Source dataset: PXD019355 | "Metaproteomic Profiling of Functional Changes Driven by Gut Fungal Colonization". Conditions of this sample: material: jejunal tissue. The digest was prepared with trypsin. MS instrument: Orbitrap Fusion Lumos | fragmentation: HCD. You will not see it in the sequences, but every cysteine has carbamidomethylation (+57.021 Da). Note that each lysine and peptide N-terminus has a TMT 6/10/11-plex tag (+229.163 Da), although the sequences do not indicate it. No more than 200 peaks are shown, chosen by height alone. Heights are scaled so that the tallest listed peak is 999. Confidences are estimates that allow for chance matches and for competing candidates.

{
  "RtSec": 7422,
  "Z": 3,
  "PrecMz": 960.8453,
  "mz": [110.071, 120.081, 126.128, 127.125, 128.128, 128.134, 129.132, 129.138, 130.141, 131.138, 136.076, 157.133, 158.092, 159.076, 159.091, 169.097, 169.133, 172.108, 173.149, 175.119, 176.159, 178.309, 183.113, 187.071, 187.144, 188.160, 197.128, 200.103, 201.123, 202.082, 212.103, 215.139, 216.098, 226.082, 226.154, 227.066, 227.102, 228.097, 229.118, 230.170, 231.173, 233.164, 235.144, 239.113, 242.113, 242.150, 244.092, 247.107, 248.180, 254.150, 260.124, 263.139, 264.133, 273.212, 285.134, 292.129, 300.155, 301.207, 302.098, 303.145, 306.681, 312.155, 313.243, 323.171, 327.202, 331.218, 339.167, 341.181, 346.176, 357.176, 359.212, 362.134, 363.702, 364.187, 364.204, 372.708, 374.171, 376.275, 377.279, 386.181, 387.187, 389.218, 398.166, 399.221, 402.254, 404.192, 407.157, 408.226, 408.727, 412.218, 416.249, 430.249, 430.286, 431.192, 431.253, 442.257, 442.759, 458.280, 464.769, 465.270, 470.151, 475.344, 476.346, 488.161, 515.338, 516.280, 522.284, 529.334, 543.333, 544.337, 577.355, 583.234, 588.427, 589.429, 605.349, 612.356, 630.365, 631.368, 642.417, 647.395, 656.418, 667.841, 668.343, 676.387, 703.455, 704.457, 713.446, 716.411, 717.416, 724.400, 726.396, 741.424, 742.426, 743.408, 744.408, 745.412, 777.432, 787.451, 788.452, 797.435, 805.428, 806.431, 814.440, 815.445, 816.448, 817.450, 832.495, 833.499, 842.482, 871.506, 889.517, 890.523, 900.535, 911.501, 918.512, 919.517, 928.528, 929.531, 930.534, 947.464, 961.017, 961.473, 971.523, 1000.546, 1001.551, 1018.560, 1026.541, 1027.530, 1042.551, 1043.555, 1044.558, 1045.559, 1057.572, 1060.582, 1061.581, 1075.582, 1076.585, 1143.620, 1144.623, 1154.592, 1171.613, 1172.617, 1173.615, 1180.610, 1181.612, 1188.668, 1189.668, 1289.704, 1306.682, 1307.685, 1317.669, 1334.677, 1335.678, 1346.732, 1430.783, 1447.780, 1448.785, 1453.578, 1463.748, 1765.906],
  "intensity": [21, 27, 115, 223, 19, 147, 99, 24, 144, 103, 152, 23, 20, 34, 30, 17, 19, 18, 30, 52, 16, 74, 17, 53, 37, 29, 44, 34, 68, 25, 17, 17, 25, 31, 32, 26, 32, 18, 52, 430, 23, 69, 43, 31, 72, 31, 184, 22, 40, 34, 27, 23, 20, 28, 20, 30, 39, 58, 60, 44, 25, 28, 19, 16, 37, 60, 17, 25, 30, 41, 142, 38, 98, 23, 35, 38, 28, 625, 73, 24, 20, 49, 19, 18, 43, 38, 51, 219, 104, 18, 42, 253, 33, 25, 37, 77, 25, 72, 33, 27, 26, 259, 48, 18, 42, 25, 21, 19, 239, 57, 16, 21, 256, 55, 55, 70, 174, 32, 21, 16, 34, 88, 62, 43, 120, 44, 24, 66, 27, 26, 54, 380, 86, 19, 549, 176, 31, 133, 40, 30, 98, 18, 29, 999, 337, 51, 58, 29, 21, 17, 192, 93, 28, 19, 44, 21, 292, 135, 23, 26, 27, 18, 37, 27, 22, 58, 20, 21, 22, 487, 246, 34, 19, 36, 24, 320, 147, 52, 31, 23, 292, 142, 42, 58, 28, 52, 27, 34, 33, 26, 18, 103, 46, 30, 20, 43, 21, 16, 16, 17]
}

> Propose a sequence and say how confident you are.
* AEISNAIDQYVTGTIGEGEDLVK (99%)

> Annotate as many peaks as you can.
126.128 = reporter, 127.125 = reporter, 128.128 = reporter, 128.134 = reporter, 129.132 = reporter, 129.138 = reporter, 130.141 = reporter, 131.138 = reporter, 136.076 = immonium Y, 159.076 = internal TG, 183.113 = internal IS-H2O, 187.071 = internal GE, 187.144 = internal TI-CO, 197.128 = internal TI-H2O, 201.123 = internal IS, 202.082 = internal SN, 215.139 = internal TI, 216.098 = internal DQ-CO, 229.118 = internal ID, 230.170 = tag ion, 231.173 = tag ion isotope, 235.144 = internal YV-CO, 242.113 = internal TGT-H2O, 244.092 = internal DQ, 260.124 = internal TGT, 263.139 = internal YV, 264.133 = internal QY-CO, 273.212 = a1, 292.129 = internal QY, 300.155 = internal AID, 301.207 = b1, 302.098 = internal GED, 346.176 = internal YVT-H2O, 357.176 = internal IDQ, 364.187 = internal YVT, 376.275 = y1, 377.279 = y1 isotope, 402.254 = a2, 407.157 = internal DQY, 430.249 = b2, 431.253 = b2 isotope, 475.344 = y2, 476.346 = y2 isotope, 515.338 = a3, 543.333 = b3, 544.337 = b3 isotope, 588.427 = y3, 589.429 = y3 isotope, 612.356 = b4-H2O, 630.365 = b4, 631.368 = b4 isotope, 703.455 = y4, 704.457 = y4 isotope, 716.411 = a5, 717.416 = a5 isotope, 724.400 = y12 2+, 726.396 = b5-H2O, 744.408 = b5, 745.412 = b5 isotope, 787.451 = a6, 788.452 = a6 isotope, 797.435 = b6-H2O, 815.445 = b6, 816.448 = b6 isotope, 817.450 = b6 2nd isotope, 832.495 = y5, 833.499 = y5 isotope, 871.506 = y6-H2O, 889.517 = y6, 890.523 = y6 isotope, 900.535 = a7, 911.501 = b7-NH3, 928.528 = b7, 929.531 = b7 isotope, 930.534 = b7 2nd isotope, 1000.546 = y7-H2O, 1001.551 = y7-H2O isotope, 1018.560 = y7, 1043.555 = b8, 1044.558 = b8 isotope, 1045.559 = b8 2nd isotope, 1057.572 = y8-H2O, 1075.582 = y8, 1076.585 = y8 isotope, 1143.620 = a9, 1144.623 = a9 isotope, 1154.592 = b9-NH3, 1171.613 = b9, 1172.617 = b9 isotope, 1173.615 = b9 2nd isotope, 1188.668 = y9, 1189.668 = y9 isotope, 1289.704 = y10, 1306.682 = a10, 1307.685 = a10 isotope, 1334.677 = b10, 1335.678 = b10 isotope, 1346.732 = y11, 1447.780 = y12, 1448.785 = y12 isotope

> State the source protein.
Bifunctional purine biosynthesis protein ATIC (Atic, Q9CWJ9), residues 485 to 507.

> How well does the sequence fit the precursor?
By calculation the m/z is 960.8463, which means an error of -1.0 ppm.

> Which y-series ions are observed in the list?
y1, y2, y3, y4, y5, y6, y7, y8, y9, y10, y11 and y12.

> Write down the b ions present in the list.
b1, b2, b3, b4, b5, b6, b7, b8, b9 and b10.